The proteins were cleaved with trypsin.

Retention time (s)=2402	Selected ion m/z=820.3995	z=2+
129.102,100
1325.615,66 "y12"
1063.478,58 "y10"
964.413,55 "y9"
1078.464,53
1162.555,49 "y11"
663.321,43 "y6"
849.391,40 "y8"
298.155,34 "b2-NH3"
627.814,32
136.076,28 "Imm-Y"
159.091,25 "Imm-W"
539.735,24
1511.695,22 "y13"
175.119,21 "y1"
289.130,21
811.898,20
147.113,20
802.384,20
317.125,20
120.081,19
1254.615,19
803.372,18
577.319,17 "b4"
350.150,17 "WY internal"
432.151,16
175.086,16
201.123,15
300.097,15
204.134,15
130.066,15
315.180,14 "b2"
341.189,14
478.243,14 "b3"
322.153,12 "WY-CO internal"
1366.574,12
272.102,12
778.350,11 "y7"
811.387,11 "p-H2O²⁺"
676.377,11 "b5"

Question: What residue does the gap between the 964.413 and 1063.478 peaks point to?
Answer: Peak-to-peak difference 99.065; matches valine (V), residue mass 99.068.

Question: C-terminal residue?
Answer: Arginine [R].

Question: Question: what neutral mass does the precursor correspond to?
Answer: Taking the proton mass 1.00728 off the m/z and then multiplying by 2 gives 1638.784 Da.

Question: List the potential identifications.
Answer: {"KWYVVDADGC[Carbamidomethyl]TLGR": "very high, 99%"}

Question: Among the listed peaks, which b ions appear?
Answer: b2, b3, b4 and b5.

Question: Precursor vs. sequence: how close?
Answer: The calculated value is m/z 820.3985, and the resulting error is +1.2 ppm.

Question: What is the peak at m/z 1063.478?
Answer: Peak m/z 1063.478 -> y10: the last 10 residues (VDADGCTLGR), charge 1+.

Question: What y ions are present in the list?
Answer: y1, y6, y7, y8, y9, y10, y11, y12 and y13.